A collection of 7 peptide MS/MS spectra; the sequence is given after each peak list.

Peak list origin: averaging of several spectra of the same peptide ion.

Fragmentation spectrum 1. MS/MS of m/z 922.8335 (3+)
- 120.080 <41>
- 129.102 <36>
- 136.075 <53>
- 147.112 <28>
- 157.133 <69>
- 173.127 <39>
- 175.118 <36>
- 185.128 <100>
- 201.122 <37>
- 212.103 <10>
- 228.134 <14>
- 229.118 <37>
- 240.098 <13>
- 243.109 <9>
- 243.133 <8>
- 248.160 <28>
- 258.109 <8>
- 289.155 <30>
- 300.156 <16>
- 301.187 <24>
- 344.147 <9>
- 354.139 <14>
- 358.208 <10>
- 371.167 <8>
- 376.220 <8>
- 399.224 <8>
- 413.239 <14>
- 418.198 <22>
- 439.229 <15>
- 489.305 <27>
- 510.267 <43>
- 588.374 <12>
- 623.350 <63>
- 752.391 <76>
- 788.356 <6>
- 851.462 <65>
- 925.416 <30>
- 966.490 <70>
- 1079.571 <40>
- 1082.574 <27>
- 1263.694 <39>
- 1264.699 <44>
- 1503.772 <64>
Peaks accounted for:
175.118,y1 +R
439.229,y3 +TY
510.267,y4 +A
623.350,y5 +I
752.391,y6 +E
851.462,y7 +V
966.490,y8 +D
1079.571,y9 +L
1263.694,y11 +LA
157.133,internal LA-CO
185.128,internal LA
201.122,internal LD-CO
229.118,internal LD
240.098,internal QE-H2O
243.133,internal EL
258.109,internal QE
300.156,internal ALD
344.147,internal DVE
399.224,internal ALDV
413.239,internal LALD
136.075,Y immonium
1264.699,y11 13C
Candidate peptides: {"LLRDYQELMNVKLALDVEIATYR": "90%"}
Modified residues: none | Matched intensity: 64% | Bond coverage: 9 of 22 | Order taken from the database: L1-K12, L13-A14, T21-Y22

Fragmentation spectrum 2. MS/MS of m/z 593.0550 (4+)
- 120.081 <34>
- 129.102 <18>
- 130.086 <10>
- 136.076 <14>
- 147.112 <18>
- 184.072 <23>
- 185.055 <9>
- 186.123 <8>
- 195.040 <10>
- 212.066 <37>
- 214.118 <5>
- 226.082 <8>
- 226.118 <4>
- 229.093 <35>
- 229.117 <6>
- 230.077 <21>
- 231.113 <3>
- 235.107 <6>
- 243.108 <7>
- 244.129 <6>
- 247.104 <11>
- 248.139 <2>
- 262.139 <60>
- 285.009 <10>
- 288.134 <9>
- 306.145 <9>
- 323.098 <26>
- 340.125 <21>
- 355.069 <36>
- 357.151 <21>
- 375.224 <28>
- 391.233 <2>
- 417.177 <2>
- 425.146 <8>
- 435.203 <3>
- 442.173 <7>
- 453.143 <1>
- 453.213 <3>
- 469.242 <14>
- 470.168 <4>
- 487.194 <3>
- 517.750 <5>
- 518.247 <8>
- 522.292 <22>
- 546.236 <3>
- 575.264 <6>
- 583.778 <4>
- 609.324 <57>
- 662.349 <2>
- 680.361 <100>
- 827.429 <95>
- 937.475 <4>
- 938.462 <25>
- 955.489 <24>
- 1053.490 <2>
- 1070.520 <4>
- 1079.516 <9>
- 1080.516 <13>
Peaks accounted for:
147.112,y1 +K
262.139,y2 +D
375.224,y3 +I
522.292,y4 +F
609.324,y5 +S
680.361,y6 +A
827.429,y7 +F
129.102,y1-H2O
130.086,y1-NH3
244.129,y2-H2O
662.349,y6-H2O
229.093,internal NN
229.117,internal ID
235.107,internal SF
288.134,internal FAS-H2O
306.145,internal FAS
453.213,internal FASF
120.081,F immonium
Candidate peptides: {"QEESEQIKTLNNKFASFIDK": "90%"}
Modified residues: none | Matched intensity: 55% | Bond coverage: 7 of 19 | Order taken from the database: Q1-K13

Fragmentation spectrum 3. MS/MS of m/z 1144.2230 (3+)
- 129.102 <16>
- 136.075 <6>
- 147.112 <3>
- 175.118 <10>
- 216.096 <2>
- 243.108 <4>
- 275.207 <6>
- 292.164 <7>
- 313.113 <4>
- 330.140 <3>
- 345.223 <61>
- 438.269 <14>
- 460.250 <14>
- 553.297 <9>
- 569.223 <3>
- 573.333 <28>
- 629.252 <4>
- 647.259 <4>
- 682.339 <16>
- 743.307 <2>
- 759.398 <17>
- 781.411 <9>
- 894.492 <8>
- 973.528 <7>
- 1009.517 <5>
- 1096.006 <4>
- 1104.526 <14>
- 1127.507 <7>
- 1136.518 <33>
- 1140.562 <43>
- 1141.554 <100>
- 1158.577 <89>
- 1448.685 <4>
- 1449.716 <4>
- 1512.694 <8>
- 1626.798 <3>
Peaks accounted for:
147.112,y1 +K
275.207,y2 +K
438.269,y3 +Y
553.297,y4 +D
682.339,y5 +E
781.411,y6 +V
894.492,y7 +L
1009.517,y8 +D
129.102,y1-H2O
1158.577,b10-NH3
330.140,internal SQN
136.075,Y immonium
Candidate peptides: {"RYLDGLTAERTSQNSELNNMQDLVEDYKK": "90%"}
Modified residues: none | Matched intensity: 32% | Bond coverage: 8 of 28 | Order taken from the database: R1-Q21

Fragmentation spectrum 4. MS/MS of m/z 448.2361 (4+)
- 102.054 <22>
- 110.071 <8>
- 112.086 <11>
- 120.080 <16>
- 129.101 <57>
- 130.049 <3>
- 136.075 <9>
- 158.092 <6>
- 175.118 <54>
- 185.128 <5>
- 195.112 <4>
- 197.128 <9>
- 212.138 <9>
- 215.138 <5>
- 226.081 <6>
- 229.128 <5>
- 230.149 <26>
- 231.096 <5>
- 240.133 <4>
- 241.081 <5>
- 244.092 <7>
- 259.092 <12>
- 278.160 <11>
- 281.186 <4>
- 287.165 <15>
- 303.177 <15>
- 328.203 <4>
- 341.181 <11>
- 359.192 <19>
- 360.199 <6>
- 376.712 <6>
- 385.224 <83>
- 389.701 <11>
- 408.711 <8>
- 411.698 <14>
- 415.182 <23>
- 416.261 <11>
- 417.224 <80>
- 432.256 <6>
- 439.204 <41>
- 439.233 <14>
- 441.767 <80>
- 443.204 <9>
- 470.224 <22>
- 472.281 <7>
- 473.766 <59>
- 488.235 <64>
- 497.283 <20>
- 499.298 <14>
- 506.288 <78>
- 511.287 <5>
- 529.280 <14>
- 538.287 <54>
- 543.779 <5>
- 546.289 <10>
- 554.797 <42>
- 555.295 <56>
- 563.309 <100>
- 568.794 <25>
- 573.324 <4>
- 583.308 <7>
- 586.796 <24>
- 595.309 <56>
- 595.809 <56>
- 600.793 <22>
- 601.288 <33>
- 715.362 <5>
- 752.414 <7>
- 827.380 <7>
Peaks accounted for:
175.118,y1 +R
303.177,y2 +Q
416.261,y3 +I
360.199,y5++ +RM(ox)
417.224,y6++ +N
473.766,y7++ +L
538.287,y8++ +E
595.309,y9++ +N
230.149,b2 +TK
359.192,b3 +E
488.235,b4 +E
715.362,b6 +IN
158.092,y1-NH3
499.298,y4-CH4SO
328.203,y5-CH4SO++
385.224,y6-CH4SO++
408.711,y6-NH3++
441.767,y7-CH4SO++
506.288,y8-CH4SO++
529.280,y8-H2O++
563.309,y9-CH4SO++
586.796,y9-NH3++
212.138,b2-H2O
341.181,b3-H2O
470.224,b4-H2O
583.308,b5-H2O
827.380,b7-NH3
226.081,internal NE-H2O
231.096,internal EE-CO
241.081,internal EE-H2O
244.092,internal NE
259.092,internal EE
102.054,E immonium
112.086,R-NH3 immonium
595.809,y9++ 13C
Candidate peptides: {"TKEEINELNRM(ox)IQR": "99%"}
Modified residues: oxidation on M11 | Matched intensity: 67% | Bond coverage: 11 of 13 | Order taken from the database: T1-K2, R10-M11

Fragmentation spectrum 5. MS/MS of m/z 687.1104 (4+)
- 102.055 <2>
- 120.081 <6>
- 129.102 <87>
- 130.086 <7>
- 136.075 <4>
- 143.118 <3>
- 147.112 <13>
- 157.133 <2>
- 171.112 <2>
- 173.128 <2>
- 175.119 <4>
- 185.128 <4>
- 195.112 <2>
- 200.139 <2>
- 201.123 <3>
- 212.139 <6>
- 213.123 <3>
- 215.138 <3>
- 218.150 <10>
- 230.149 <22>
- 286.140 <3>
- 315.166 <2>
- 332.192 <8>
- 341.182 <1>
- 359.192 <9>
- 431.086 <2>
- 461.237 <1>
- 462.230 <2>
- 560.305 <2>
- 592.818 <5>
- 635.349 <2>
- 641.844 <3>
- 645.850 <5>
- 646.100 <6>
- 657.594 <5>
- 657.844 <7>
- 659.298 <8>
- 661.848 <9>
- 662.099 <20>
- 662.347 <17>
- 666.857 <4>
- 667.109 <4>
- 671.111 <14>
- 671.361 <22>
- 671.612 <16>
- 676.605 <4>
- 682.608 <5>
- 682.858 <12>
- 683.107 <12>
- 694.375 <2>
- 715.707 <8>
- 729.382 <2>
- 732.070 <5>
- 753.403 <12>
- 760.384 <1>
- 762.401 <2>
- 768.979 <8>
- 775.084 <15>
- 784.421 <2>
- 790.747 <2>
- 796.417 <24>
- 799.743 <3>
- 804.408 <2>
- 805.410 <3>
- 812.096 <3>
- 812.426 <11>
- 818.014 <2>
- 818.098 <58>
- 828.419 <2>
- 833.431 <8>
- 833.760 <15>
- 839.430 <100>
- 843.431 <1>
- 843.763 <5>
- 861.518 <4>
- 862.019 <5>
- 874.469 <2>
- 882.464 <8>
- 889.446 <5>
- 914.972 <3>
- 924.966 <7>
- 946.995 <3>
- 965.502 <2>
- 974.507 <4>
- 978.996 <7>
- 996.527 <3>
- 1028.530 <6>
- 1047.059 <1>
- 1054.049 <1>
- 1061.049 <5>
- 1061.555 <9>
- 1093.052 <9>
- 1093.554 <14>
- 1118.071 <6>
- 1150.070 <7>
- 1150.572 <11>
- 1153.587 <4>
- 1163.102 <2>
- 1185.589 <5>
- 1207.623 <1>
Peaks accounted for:
147.112,y1 +K
218.150,y2 +A
332.192,y3 +N
461.237,y4 +E
560.305,y5 +V
760.384,y7 +AE
974.507,y9 +LT
715.707,y18+++
753.403,y19+++ +I
796.417,y20+++ +E
839.430,y21+++ +E
661.848,y22++++ +K
230.149,b2 +TK
359.192,b3 +E
1093.554,b18++
729.382,b18+++
762.401,b19+++ +V
1207.623,b20++ +E
805.410,b20+++
843.431,b21+++ +N
129.102,y1-H2O
130.086,y1-NH3
200.139,y2-H2O
201.123,y2-NH3
315.166,y3-NH3
212.139,b2-H2O
213.123,b2-NH3
341.182,b3-H2O
671.111,precursor-CH4SO++++
682.608,precursor-H2O++++
682.858,precursor-NH3++++
102.055,E immonium
662.099,y22++++ 13C
662.347,y22++++ 13C2
671.361,precursor-CH4SO++++ 13C
671.612,precursor-CH4SO++++ 13C2
683.107,precursor-NH3++++ 13C
Candidate peptides: {"TKEEINELNRM(ox)IQRLTAEVENAK": "99%"}
Modified residues: oxidation on M11 | Matched intensity: 58% | Bond coverage: 12 of 22 | Order taken from the database: N6-R14, L15-T16, A17-E18

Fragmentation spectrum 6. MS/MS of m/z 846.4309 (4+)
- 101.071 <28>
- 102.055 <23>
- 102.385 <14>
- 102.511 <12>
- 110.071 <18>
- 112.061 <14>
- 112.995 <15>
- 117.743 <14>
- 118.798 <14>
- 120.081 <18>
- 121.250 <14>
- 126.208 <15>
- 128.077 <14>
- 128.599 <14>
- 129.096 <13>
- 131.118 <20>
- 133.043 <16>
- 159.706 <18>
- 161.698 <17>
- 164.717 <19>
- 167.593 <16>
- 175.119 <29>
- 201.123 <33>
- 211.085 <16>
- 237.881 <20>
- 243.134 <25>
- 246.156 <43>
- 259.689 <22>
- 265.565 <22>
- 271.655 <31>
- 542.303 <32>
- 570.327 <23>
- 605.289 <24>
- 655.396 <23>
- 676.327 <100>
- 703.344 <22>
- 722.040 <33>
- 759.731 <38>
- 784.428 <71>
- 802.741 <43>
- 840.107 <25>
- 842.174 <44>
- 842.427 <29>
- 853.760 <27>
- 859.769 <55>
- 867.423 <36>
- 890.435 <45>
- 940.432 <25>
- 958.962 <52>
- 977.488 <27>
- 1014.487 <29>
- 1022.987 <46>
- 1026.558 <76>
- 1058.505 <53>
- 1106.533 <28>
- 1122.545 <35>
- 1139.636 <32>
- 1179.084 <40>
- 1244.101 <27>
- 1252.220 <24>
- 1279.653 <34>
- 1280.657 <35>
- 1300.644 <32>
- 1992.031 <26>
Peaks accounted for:
175.119,y1 +R
246.156,y2 +A
605.289,y5 +ETE
676.327,y6 +A
977.488,y9 +STL
1106.533,y10 +E
703.344,y13++ +DAL
958.962,y17++
1022.987,y18++ +Q
1058.505,y19++ +A
1122.545,y20++ +Q
1179.084,y21++ +L
542.303,b5
271.655,b5++
655.396,b6 +L
784.428,b7 +E
1026.558,b9 +IE
1139.636,b10 +L
570.327,b10++
722.040,b19+++
759.731,b20+++ +L
802.741,b21+++ +E
1014.487,y18-NH3++
842.174,precursor-NH3++++
201.123,internal TV
243.134,internal LE
101.071,Q immonium
102.055,E immonium
110.071,H immonium
842.427,precursor-NH3++++ 13C
Candidate peptides: {"RTVNALEIELQAQHSMRDALESTLAETEAR": "99%"}
Modified residues: none | Matched intensity: 60% | Bond coverage: 16 of 29 | Order taken from the database: R1-A5, I8-E9, H14-R17, D18-A19, S22-L24, E26-E28

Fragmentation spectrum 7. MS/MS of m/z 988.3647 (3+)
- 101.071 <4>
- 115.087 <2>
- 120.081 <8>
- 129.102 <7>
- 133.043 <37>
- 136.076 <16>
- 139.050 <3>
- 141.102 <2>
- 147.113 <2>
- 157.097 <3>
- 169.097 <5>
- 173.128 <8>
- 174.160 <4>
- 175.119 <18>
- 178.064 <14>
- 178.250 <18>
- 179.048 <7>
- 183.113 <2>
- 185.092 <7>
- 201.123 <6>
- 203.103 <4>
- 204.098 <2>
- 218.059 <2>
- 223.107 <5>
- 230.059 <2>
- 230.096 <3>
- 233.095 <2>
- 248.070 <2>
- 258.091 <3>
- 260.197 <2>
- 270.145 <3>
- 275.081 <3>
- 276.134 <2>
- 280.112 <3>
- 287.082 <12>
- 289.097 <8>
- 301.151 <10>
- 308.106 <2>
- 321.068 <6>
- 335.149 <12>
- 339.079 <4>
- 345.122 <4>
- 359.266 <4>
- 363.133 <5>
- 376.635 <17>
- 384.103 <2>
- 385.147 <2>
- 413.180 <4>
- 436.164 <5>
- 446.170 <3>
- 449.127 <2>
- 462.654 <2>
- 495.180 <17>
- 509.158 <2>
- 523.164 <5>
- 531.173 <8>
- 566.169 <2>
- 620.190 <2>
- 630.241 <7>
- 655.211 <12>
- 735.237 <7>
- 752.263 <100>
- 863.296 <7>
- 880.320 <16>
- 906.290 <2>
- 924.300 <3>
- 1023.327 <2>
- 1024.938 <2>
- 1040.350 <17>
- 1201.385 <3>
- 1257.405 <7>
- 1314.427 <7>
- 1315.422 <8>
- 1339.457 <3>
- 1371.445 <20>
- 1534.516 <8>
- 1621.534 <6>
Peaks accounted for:
175.119,y1 +R
335.149,y2 +C(cam)
495.180,y3 +C(cam)
655.211,y4 +C(cam)
752.263,y5 +P
376.635,y5++
880.320,y6 +Q
1040.350,y7 +C(cam)
1257.405,y9 +GC(cam)
1314.427,y10 +G
1371.445,y11 +G
1534.516,y12 +Y
1621.534,y13 +S
233.095,b2 +MT
735.237,y5-NH3
863.296,y6-NH3
1023.327,y7-NH3
924.300,b9-H2O
173.128,internal LS-CO
183.113,internal LS-H2O
201.123,internal LS
218.059,internal C(cam)G
230.059,internal SC(cam)-H2O
230.096,internal PC(cam)-CO
248.070,internal SC(cam)
258.091,internal PC(cam)
275.081,internal GGC(cam)
289.097,internal C(cam)Q
321.068,internal C(cam)C(cam)
449.127,internal C(cam)C(cam)Q
101.071,Q immonium
133.043,C(cam) immonium
136.076,Y immonium
1315.422,y10 13C
Candidate peptides: {"MTGSC(cam)C(cam)GSTLSSLSYGGGC(cam)C(cam)QPC(cam)C(cam)C(cam)R": "99%"}
Modified residues: carbamidomethylation on C5, carbamidomethylation on C6, carbamidomethylation on C19, carbamidomethylation on C20, carbamidomethylation on C23, carbamidomethylation on C24 and carbamidomethylation on C25 | Matched intensity: 66% | Bond coverage: 13 of 25 | Order taken from the database: M1-T2, G3-L13, G18-C19

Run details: Derived from Homo sapiens. These are HCD spectra.